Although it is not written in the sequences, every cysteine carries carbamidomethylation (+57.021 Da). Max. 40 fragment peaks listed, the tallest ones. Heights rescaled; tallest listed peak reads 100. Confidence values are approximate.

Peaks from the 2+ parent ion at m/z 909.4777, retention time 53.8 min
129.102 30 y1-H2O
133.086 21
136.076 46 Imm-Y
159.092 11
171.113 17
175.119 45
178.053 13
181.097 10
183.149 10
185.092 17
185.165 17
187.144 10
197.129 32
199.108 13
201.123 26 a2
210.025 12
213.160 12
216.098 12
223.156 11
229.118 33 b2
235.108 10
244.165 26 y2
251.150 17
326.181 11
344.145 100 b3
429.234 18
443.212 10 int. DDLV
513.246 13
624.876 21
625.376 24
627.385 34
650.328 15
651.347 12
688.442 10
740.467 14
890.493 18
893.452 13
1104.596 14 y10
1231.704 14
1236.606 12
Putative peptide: LDDLVGTPTGYIESLPK (highly likely)
Modifications: none
Elemental formula: C82H132N18O28
Precursor error: -2.7 ppm
Share of listed intensity explained: 35%
Backbone bonds with an ion: 4 of 16
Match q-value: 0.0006
Precursor neutral mass: 1816.941 Da

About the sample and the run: The sample was sourced from Xenopus laevis. Formaldehyde cross-linked oocyte lysate, Sephacryl S400 size-exclusion, immunoprecipitation of void fractions, tryptic digestion, C18 Sep-Pak desalting; 90 min reversed-phase C18 gradient on Agilent 1200 HPLC with Q Exactive Plus. Sample conditions: material: oocyte lysate, cross-linked, size-exclusion void-volume fractions; time: stage II oocyte. Cleavage enzyme: trypsin.